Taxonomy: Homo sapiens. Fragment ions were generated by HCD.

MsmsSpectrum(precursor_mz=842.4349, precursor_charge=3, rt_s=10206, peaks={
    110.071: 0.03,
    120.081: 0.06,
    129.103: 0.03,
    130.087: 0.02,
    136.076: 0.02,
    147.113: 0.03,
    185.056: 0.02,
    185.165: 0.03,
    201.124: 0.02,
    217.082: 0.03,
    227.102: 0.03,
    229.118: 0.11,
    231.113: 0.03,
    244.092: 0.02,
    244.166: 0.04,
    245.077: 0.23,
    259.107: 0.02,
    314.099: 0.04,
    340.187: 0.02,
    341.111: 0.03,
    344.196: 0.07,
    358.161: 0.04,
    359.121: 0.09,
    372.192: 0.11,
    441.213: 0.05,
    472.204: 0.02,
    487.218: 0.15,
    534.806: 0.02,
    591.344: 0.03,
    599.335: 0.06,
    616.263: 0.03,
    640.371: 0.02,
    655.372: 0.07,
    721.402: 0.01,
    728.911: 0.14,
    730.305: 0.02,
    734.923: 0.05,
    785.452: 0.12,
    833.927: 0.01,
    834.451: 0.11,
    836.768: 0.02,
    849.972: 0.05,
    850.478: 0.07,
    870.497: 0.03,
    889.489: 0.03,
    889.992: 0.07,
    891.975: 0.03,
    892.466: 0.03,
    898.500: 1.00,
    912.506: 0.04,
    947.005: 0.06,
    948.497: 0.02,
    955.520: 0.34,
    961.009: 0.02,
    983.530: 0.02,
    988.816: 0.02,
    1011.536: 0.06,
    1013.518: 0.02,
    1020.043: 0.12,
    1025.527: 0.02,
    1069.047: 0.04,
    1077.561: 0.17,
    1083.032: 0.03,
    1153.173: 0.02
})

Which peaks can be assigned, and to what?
{"147.113": "y1", "912.506": "y8", "534.806": "y9^2", "591.344": "y10^2", "655.372": "y11^2", "728.911": "y12^2", "785.452": "y13^2", "849.972": "y14^2", "898.500": "y15^2", "955.520": "y16^2", "1020.043": "y17^2", "1077.561": "y18^2", "259.107": "b2", "372.192": "b3", "487.218": "b4", "616.263": "b5", "730.305": "b6", "129.103": "y1-H2O", "130.087": "y1-NH3", "889.489": "y15-H2O^2", "889.992": "y15-NH3^2", "947.005": "y16-NH3^2", "1011.536": "y17-NH3^2", "1069.047": "y18-NH3^2", "231.113": "a2", "344.196": "a3", "836.768": "parent-NH3^3", "201.124": "int. ID-CO", "217.082": "int. DE-CO", "227.102": "int. PE", "229.118": "int. ID", "244.092": "int. EN", "245.077": "int. DE", "340.187": "int. PEL", "341.111": "int. DEN-H2O", "358.161": "int. IDE", "359.121": "int. DEN", "472.204": "int. IDEN", "120.081": "imm(F)", "850.478": "y14^2+i"}

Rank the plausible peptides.
  (-17.03)-QFIDENPELFQLRPAQNRAQK (confidence 0.99)